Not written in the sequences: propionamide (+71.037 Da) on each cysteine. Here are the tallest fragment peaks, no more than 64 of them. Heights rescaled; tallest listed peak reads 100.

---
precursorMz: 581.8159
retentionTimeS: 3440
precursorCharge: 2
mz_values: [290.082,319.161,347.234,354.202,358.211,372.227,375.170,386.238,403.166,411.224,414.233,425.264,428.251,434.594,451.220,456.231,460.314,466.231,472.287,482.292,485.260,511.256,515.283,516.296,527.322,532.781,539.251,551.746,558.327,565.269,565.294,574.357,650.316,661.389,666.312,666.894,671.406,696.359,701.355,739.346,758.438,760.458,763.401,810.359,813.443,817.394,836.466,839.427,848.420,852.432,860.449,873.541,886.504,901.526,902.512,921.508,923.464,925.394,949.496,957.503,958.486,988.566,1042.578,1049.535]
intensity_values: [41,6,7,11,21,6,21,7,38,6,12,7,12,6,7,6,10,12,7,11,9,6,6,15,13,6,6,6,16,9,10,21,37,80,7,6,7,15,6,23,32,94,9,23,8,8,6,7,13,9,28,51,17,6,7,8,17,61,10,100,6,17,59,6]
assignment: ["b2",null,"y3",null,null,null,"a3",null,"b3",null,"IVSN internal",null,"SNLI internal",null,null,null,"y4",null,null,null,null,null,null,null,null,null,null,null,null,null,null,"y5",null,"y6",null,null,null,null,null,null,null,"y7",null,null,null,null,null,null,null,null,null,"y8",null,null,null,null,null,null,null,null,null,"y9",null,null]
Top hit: CDIVSNLISK, probability 0.99
Elemental formula: C49H87N13O17S
Theoretical neutral mass: 1161.6064 Da
Precursor error: +9.4 ppm
Explained intensity: 35%
Bond coverage: 7 of 9
Source protein: Integrin beta-8 (ITGB8, P26012)
Position in protein: 83-92
Precursor neutral mass: 1161.617 Da
Order not shown by the fragments: I8-K10

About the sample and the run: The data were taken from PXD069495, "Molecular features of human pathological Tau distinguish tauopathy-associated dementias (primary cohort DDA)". The material is from Homo sapiens. Experimental condition: material: cerebral cortex; clinical group: chronic traumatic encephalopathy; extract: sarkosyl-insoluble fraction. The protein sample was treated with trypsin for digestion. The experiment used timsTOF Pro as its mass spectrometer.